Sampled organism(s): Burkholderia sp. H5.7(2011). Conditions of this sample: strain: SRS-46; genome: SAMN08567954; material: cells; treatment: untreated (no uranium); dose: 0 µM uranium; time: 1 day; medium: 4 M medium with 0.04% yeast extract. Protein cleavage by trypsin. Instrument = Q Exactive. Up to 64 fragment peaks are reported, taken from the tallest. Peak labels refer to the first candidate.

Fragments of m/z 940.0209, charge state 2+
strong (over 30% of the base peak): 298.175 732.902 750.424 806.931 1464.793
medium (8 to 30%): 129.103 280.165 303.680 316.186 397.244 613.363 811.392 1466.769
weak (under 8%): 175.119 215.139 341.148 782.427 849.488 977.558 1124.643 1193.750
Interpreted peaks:
175.119,y1+
215.139,b2+
298.175,b3-H2O+
316.186,b3+
341.148,int PEN
397.244,b4-H2O+
613.363,y5+
732.902,y12++
750.424,y6+
782.427,y13++
849.488,y7+
1124.643,y9+
1464.793,y12+
Best hit: ITTVPENFKVHPLVER, firm, 99%
PTMs: none | Formula: C86H139N23O24 | Monoisotopic mass: 1878.0363 Da | Precursor mass error: -4.8 ppm | Intensity explained: 72% | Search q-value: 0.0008 | Measured neutral mass: 1878.027 Da